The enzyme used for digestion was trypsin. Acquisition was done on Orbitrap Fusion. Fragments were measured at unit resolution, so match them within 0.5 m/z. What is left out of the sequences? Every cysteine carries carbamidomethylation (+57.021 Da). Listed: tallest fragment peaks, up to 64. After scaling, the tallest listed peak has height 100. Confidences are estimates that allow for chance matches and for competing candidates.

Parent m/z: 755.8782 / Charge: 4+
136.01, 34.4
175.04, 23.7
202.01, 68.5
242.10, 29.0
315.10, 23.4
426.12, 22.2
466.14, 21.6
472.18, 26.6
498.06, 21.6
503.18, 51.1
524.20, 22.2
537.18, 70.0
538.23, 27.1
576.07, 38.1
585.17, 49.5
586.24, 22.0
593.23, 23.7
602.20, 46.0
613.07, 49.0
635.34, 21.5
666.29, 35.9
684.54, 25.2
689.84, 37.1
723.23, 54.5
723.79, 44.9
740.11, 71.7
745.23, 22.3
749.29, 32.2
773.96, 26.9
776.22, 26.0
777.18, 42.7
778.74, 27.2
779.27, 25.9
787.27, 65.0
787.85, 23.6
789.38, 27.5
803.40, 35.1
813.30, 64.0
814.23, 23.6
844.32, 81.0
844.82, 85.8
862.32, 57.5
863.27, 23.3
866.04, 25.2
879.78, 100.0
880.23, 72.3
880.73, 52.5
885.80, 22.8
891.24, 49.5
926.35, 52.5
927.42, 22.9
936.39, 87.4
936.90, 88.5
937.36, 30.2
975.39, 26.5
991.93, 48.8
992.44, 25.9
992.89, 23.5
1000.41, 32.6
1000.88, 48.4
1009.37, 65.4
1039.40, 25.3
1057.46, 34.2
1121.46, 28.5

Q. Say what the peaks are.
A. 136.01 -> imm Y | 175.04 -> y1 | 202.01 -> b2 | 315.10 -> b3 | 426.12 -> b4-NH3 | 537.18 -> y4 | 538.23 -> y4 isotope | 787.27 -> y13++ | 844.82 -> y14++ | 862.32 -> y7 | 863.27 -> y7 isotope | 879.78 -> y15++ | 936.90 -> y16++ | 1000.88 -> y17++ | 1057.46 -> y18++ | 1121.46 -> y19++ or a10

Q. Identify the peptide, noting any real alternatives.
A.
1. SNIQSSYQIQLANQNQGQRPIDFSQR (0.99)

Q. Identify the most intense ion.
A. The annotation at m/z 879.78 is y15++, which stands for the last 15 residues (ANQNQGQRPIDFSQR), charge 2+.

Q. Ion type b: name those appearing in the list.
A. b2 and b3.

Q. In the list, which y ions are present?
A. y1, y4, y7, y13, y14, y15, y16, y17 and y18.

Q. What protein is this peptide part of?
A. Glycine dehydrogenase (decarboxylating) (gcvP, Q10UY1), residues 7 to 32.